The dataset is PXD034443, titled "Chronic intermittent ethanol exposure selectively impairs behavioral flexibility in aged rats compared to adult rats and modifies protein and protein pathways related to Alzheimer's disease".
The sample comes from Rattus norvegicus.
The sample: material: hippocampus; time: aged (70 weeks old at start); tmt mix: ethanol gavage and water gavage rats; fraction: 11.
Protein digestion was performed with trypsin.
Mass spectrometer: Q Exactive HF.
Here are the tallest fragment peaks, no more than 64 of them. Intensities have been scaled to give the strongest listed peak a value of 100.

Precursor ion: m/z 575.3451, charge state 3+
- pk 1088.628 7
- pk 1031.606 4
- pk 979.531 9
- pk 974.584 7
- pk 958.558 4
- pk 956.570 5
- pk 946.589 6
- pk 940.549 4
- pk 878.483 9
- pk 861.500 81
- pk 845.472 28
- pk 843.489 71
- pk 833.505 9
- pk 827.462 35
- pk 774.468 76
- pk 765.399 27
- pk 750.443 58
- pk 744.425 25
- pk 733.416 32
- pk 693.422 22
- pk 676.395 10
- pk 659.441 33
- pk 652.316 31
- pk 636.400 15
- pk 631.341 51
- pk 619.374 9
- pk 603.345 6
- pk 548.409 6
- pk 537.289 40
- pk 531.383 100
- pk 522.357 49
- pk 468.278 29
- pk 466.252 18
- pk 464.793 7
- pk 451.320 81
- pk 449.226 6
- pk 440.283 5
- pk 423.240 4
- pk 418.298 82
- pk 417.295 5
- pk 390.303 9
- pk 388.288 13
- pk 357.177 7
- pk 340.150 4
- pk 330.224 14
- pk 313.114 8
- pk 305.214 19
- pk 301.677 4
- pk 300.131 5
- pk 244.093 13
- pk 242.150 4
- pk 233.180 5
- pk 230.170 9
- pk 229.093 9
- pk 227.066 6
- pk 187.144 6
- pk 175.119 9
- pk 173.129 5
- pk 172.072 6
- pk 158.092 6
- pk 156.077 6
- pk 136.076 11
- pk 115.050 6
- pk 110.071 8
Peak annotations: 451.320 -> y_1, 522.357 -> y_2, 636.400 -> y_3, 693.422 -> y_4, 750.443 -> y_5, 418.298 -> b_1, 531.383 -> b_2, 659.441 -> b_3, 774.468 -> b_4, 861.500 -> b_5, 974.584 -> b_6, 1031.606 -> b_7, 1088.628 -> b_8, 619.374 -> y_3-17, 676.395 -> y_4-17, 733.416 -> y_5-17, 843.489 -> b_5-18, 956.570 -> b_6-18, 390.303 -> a_1, 833.505 -> a_5, 946.589 -> a_6, 115.050 -> GG internal, 172.072 -> GN internal, 229.093 -> GGN internal, 242.150 -> LQ internal, 244.093 -> QD internal, 300.131 -> GGNA internal, 357.177 -> LQD internal, 305.214 -> cleaved tag
Putative IDs:
1. (tmtpro)-LLQDSLGGNAK(tmtpro) | very strong, 99%
Intensity explained: 64%
Bonds covered: 10 of 10
Precursor neutral mass: 1723.013 Da
Order not fixed by the main ion series: none